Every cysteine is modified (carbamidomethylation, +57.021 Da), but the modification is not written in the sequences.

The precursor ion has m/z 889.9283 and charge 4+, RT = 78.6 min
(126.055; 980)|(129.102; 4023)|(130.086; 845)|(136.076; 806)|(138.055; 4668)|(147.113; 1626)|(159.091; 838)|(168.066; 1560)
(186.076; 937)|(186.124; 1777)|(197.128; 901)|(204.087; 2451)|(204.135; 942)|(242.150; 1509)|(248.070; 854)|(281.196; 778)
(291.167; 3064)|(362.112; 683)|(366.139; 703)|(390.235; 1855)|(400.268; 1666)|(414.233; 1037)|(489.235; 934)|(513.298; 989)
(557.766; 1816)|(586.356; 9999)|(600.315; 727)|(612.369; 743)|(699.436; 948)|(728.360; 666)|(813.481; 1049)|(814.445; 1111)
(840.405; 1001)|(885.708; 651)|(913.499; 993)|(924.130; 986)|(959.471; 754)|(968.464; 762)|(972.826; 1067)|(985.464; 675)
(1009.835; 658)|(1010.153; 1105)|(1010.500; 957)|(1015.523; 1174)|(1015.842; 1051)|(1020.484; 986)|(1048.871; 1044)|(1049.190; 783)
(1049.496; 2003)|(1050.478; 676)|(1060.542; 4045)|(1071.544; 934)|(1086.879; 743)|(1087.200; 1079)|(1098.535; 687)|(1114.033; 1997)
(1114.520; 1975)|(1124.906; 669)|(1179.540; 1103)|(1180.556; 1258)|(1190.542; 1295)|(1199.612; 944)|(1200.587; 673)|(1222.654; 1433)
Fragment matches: {"147.11": "y1 +K", "204.14": "y2 +G", "291.17": "y3 +S", "390.24": "y4 +V", "586.36": "y6 +PV", "699.44": "y7 +I", "813.48": "y8 +N", "1060.54": "y10 +SC", "1049.50": "y18 2+", "1114.03": "y19 2+ +E", "1179.54": "y20 2+ +M", "242.15": "b2 +IQ", "612.37": "b5 +KLE", "913.50": "b8 +SDV", "1199.61": "b11 +SAQ", "600.32": "b11 2+", "1020.48": "b17 2+", "129.10": "y1-H2O", "130.09": "y1-NH3", "186.12": "y2-H2O", "1190.54": "b20-H2O 2+", "197.13": "int PV", "248.07": "int SC", "362.11": "int SCN", "136.08": "immonium Y"}
Putative peptide: IQKLESDVSAQMEYCRTPCTVSCNIPVVSGK
ID confidence: confident, 99%
Alternatives: none
Formula: C148H246N42O51S4
Calculated monoisotopic mass: 3555.6830 Da
Explained intensity: 51%
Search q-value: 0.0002
Measured neutral mass: 3555.684 Da

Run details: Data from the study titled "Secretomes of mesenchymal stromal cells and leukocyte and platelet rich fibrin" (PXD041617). Sample origin: Homo sapiens. Sample conditions: material: L-PRF conditioned medium; extract: conditioned medium, 3 kDa ultrafiltration. The protein sample was treated with trypsin for digestion. Which instrument and fragmentation? LTQ Orbitrap Elite and HCD.